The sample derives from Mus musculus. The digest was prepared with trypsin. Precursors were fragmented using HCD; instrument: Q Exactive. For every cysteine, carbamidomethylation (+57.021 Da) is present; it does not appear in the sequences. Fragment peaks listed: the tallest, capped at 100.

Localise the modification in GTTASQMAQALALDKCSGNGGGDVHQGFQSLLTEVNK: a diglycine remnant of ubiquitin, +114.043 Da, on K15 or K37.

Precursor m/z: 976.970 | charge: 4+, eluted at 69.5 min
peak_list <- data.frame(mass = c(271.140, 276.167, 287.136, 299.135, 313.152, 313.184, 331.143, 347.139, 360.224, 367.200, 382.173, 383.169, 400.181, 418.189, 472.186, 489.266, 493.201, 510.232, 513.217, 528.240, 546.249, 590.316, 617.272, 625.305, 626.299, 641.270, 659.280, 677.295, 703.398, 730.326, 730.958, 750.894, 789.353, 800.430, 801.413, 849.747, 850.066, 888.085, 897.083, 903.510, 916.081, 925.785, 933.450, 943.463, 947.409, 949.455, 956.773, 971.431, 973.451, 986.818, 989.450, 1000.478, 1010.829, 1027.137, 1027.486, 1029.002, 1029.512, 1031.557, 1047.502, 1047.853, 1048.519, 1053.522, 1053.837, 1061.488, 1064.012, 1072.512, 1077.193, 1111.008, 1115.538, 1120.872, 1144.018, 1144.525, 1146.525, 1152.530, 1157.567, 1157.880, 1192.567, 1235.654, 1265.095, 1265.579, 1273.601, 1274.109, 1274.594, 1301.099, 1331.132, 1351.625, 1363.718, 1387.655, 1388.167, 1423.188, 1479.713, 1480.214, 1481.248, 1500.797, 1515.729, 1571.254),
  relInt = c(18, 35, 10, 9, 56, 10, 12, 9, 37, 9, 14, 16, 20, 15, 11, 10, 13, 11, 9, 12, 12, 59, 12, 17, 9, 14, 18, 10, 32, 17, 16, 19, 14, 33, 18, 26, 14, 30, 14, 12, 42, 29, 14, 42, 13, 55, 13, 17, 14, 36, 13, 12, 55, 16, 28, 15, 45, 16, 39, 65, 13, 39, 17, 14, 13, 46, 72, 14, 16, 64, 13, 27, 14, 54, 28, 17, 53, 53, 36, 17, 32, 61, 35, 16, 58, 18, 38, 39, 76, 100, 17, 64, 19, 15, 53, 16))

Compatible with y5 at 590.316, y22^2 at 1152.530 and y11 at 1235.654: K15. Not compatible: K37. Site: K15. Peptide: GTTASQMAQALALDK[+114.0429]CSGNGGGDVHQGFQSLLTEVNK.

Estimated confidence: 99%
Marked peaks:
m/z 360.224: y3 +VNK
m/z 489.266: y4 +E
m/z 590.316: y5 +T
m/z 703.398: y6 +L
m/z 903.510: y8 +SL
m/z 1031.557: y9 +Q
m/z 1235.654: y11 +GF
m/z 1363.718: y12 +Q
m/z 1500.797: y13 +H
m/z 750.894: y13^2
m/z 800.430: y14^2 +V
m/z 943.463: y18^2
m/z 1000.478: y19^2 +N
m/z 1029.002: y20^2 +G
m/z 1072.512: y21^2 +S
m/z 1152.530: y22^2 +C
m/z 1273.601: y23^2 +K[+114.0429]
m/z 1331.132: y24^2 +D
m/z 1387.655: y25^2 +L
m/z 1423.188: y26^2 +A
m/z 1479.713: y27^2 +L
m/z 986.818: y27^3
m/z 418.189: b5
m/z 546.249: b6 +Q
m/z 677.295: b7 +M
m/z 947.409: b10 +AQA
m/z 801.413: b15^2
m/z 1064.012: y21-NH3^2
m/z 1144.018: y22-NH3^2
m/z 1265.095: y23-NH3^2
m/z 313.152: b4-H2O
m/z 400.181: b5-H2O
m/z 528.240: b6-H2O
m/z 659.280: b7-H2O
m/z 730.326: b8-H2O
m/z 1144.525: b23-H2O^2
m/z 271.140: int(AQA)
m/z 287.136: int(ASQ)
m/z 313.184: int(QAL)
m/z 331.143: int(QMA)
m/z 347.139: int(SQM)
m/z 1274.109: y23^2 13C
m/z 1388.167: y25^2 13C